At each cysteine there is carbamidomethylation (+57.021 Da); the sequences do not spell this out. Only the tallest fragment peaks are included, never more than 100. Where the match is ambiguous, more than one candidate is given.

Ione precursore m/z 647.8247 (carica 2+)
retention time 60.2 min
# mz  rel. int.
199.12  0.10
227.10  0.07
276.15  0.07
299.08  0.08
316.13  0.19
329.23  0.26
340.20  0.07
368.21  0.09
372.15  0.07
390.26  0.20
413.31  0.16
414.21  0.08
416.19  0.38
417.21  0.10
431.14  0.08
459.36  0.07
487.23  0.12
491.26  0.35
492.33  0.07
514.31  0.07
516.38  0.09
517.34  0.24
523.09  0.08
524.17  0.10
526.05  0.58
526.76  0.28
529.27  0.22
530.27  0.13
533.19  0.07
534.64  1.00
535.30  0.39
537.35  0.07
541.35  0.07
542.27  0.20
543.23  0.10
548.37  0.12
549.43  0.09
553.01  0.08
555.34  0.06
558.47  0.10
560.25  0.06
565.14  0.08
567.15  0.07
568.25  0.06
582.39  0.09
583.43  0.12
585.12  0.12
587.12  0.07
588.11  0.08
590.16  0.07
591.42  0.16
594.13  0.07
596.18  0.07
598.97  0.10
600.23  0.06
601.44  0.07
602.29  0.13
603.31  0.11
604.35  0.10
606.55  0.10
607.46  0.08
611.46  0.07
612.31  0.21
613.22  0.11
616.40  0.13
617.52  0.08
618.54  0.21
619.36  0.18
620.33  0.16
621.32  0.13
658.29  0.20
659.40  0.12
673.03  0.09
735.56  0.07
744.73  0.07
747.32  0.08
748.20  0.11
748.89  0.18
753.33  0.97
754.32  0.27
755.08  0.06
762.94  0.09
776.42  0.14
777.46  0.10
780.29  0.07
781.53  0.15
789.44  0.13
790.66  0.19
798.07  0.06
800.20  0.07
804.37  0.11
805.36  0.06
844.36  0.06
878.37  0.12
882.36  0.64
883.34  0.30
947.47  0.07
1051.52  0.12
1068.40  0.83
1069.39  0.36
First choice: LLWEDFTNTR
Confidence: 0.99
PTMs: none | Theoretical neutral mass: 1293.6354 Da | Mass error: -0.4 ppm | Share of listed intensity explained: 39% | Order not shown by the fragments: D5-F6, T9-R10
Peak annotations: {"a2": 199.12, "b2": 227.10, "y2": 276.15, "y3-H2O": 372.15, "y3": 390.26, "b3": 413.31, "y4": 491.26, "y4 13C": 492.33, "a4": 514.31, "b4-H2O": 524.17, "y8++": 534.64, "b4": 542.27, "y9++": 591.42, "y6": 753.33, "y6 13C": 754.32, "b6": 804.37, "b6 13C": 805.36, "y7": 882.36, "y7 13C": 883.34, "y8": 1068.40, "y8 13C": 1069.39}

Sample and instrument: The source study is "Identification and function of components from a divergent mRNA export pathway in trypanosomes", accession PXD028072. Sample from Trypanosoma cruzi Dm28c. Sample details: strain: Dm28c; genotype: wild type. Proteins were digested with trypsin. Instrument of acquisition: LTQ Orbitrap XL ETD. Fragments were measured at unit resolution, so match them within 0.5 m/z.